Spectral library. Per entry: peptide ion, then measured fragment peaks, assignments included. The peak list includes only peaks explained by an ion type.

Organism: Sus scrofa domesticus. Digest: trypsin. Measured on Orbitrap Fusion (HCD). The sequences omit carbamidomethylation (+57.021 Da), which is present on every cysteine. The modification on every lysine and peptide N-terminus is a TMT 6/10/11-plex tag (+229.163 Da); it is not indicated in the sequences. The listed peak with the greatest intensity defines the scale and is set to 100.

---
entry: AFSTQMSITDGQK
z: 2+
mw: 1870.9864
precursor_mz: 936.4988
peaks:
- [104.05, 3, "imm(M)"]
- [230.17, 100, "whole tag"]
- [273.21, 16, "a1+"]
- [301.21, 31, "b1+"]
- [376.28, 35, "y1+"]
- [420.28, 6, "a2+"]
- [448.28, 19, "b2+"]
- [504.33, 6, "y2+"]
- [507.31, 6, "a3+"]
- [535.31, 14, "b3+"]
- [561.35, 63, "y3+"]
- [618.34, 5, "b4-H2O+"]
- [636.36, 12, "b4+"]
- [676.38, 11, "y4+"]
- [746.40, 3, "b5-H2O+"]
- [764.41, 20, "b5+"]
- [777.43, 20, "y5+"]
- [867.46, 4, "a6+"]
- [890.51, 9, "y6+"]
- [895.45, 13, "b6+"]
- [927.49, 13, "parent-H2O++"]
- [954.49, 5, "a7+"]
- [964.47, 4, "b7-H2O+"]
- [977.54, 12, "y7+"]
- [982.48, 12, "b7+"]
- [1095.56, 5, "b8+"]
- [1108.58, 8, "y8+"]
- [1196.61, 3, "b9+"]
- [1311.64, 10, "b10+"]
- [1337.68, 4, "y10+"]
Conf.: 99%

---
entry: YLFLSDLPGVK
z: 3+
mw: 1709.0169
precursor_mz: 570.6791
peaks:
- [120.08, 18, "imm(F)"]
- [136.08, 3, "imm(Y)"]
- [155.08, 20, "int PG"]
- [183.11, 3, "int LS-H2O"]
- [201.12, 4, "int LS"]
- [230.17, 41, "whole tag"]
- [233.16, 3, "int LF-CO"]
- [254.15, 3, "int PGV"]
- [261.16, 2, "int LF"]
- [315.21, 38, "y4++"]
- [365.24, 8, "a1+"]
- [376.28, 64, "y1+"]
- [393.23, 35, "b1+"]
- [475.34, 27, "y2+"]
- [478.32, 7, "a2+"]
- [506.32, 57, "b2+"]
- [532.37, 91, "y3+"]
- [625.39, 9, "a3+"]
- [629.42, 100, "y4+"]
- [653.39, 80, "b3+"]
- [738.48, 2, "a4+"]
- [766.47, 22, "b4+"]
- [835.49, 7, "b5-H2O+"]
- [853.50, 9, "b5+"]
- [950.52, 8, "b6-H2O+"]
- [968.53, 100, "b6+"]
- [1053.61, 2, "a7+"]
- [1081.61, 3, "b7+"]
Conf.: 99%

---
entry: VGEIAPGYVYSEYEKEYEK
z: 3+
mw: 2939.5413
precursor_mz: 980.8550
peaks:
- [136.08, 21, "imm(Y)"]
- [230.17, 100, "whole tag"]
- [301.24, 26, "a1+"]
- [318.15, 13, "int PGY"]
- [329.24, 19, "b1+"]
- [376.28, 29, "y1+"]
- [386.26, 7, "b2+"]
- [487.31, 13, "a3+"]
- [505.32, 8, "y2+"]
- [515.30, 51, "b3+"]
- [577.85, 9, "y5++"]
- [600.39, 10, "a4+"]
- [628.39, 44, "b4+"]
- [668.38, 12, "y3+"]
- [671.43, 8, "a5+"]
- [699.42, 51, "b5+"]
- [723.89, 12, "y7++"]
- [797.42, 7, "y4+"]
- [853.49, 6, "b7+"]
- [913.47, 8, "y10++"]
- [975.18, 8, "parent-NH3+++"]
- [1016.56, 13, "b8+"]
- [1121.57, 19, "y14++"]
- [1122.07, 32, "y14++ isotope"]
- [1157.08, 12, "y15++"]
Conf.: 99%

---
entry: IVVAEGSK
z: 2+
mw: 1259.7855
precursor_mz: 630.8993
peaks:
- [102.05, 4, "imm(E)"]
- [230.17, 100, "whole tag"]
- [315.26, 25, "a1+"]
- [343.25, 42, "b1+"]
- [376.28, 28, "y1+"]
- [414.33, 6, "a2+"]
- [442.32, 34, "b2+"]
- [463.31, 7, "y2+"]
- [513.40, 3, "a3+"]
- [520.33, 21, "y3+"]
- [541.39, 20, "b3+"]
- [612.43, 12, "b4+"]
- [621.89, 3, "parent-H2O++"]
- [649.37, 13, "y4+"]
- [720.41, 28, "y5+"]
- [741.47, 12, "b5+"]
- [798.49, 4, "b6+"]
- [819.48, 22, "y6+"]
- [867.52, 3, "b7-H2O+"]
- [885.52, 3, "b7+"]
- [918.54, 31, "y7+"]
Conf.: 99%